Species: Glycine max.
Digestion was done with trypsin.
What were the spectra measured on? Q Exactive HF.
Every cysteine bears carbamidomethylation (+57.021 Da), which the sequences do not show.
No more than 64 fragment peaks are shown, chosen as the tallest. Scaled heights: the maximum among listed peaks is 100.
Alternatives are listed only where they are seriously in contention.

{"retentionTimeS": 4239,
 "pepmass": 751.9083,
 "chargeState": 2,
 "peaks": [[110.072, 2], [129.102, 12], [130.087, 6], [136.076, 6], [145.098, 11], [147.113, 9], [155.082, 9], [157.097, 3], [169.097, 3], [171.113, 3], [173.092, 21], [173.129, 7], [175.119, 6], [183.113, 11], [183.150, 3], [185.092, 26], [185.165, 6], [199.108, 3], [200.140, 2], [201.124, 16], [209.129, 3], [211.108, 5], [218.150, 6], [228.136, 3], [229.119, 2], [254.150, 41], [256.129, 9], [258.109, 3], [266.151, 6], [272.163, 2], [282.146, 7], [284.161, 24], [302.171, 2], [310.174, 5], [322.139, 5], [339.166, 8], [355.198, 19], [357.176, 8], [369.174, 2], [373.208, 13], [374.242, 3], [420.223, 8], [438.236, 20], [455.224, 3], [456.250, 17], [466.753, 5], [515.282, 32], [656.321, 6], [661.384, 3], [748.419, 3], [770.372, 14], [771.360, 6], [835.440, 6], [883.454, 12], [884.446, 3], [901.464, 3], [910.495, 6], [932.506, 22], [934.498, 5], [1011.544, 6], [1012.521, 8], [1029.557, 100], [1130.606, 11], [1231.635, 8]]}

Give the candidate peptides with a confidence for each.
#1 ATVTTPPSSSSLNIK (confidence 99%)

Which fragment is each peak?
1029.557 y(10)
254.150 b(3)-H2O
515.282 y(10)++
185.092 int. PS
284.161 int. TVT-H2O
932.506 y(9)
173.092 b(2)
355.198 b(4)-H2O
456.250 b(5)-H2O
201.124 int. TV
373.208 b(4)
129.102 y(1)-H2O
183.113 int. TV-H2O
1130.606 y(11)
145.098 a(2)
147.113 y(1)
155.082 b(2)-H2O
1012.521 y(10)-NH3
173.129 int. TV-CO
282.146 int. PPS
130.087 y(1)-NH3
1011.544 y(10)-H2O
466.753 y(9)++
171.113 int. TP-CO
374.242 y(3)
748.419 y(7)
199.108 int. TP
228.136 int. LN
661.384 y(6)
157.097 int. PS-CO
302.171 int. TVT
272.163 b(3)
369.174 int. PPSS
200.140 int. LN-CO

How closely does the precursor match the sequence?
From the calculated m/z, 751.9067, an error of +2.2 ppm follows.

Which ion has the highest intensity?
The peak at m/z 1029.557 is the ion y(10), which here means the last 10 residues (PPSSSSLNIK), charge 1+.